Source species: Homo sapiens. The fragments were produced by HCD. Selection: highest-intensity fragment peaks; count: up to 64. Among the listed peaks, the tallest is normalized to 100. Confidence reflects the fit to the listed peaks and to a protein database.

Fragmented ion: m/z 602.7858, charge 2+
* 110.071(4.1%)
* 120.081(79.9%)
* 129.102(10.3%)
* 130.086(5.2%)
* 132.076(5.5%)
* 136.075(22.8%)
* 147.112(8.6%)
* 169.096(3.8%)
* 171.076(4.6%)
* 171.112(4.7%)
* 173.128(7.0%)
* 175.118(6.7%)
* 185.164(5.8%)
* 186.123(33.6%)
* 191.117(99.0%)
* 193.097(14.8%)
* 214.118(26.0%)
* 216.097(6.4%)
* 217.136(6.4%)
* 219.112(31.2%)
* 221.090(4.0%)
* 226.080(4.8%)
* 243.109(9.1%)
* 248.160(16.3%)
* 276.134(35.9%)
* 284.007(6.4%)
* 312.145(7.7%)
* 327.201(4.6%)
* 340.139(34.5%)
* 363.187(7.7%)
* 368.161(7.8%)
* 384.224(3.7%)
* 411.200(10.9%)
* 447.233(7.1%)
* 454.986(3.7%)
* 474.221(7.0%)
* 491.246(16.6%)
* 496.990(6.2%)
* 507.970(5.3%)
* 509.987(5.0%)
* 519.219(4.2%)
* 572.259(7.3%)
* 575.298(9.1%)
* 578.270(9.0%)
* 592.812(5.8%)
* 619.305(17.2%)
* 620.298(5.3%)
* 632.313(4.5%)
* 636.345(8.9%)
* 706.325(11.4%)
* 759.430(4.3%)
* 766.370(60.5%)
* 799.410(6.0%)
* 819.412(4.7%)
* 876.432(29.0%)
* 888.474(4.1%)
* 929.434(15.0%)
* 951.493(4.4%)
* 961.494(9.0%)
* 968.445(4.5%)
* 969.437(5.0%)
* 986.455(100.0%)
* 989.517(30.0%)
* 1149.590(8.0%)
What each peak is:
147.112  y1
248.160  y2
363.187  y3
491.246  y4
619.305  y5
766.370  y6
929.434  y7
986.455  y8
219.112  b2
276.134  b3
129.102  y1-H2O
130.086  y1-NH3
474.221  y4-NH3
968.445  y8-H2O
969.437  y8-NH3
191.117  a2
193.097  GY-CO internal
221.090  GY internal
368.161  FGY internal
519.219  FQQD internal
120.081  Imm-F
136.075  Imm-Y
Sequence: AFGYFQQDTK
Assignment confidence: 99%
Molecular formula: C56H77N13O17 | Error: +0.8 ppm | Intensity explained: 60% | Cleavages seen: 8 of 9 | Neutral mass: 1203.557 Da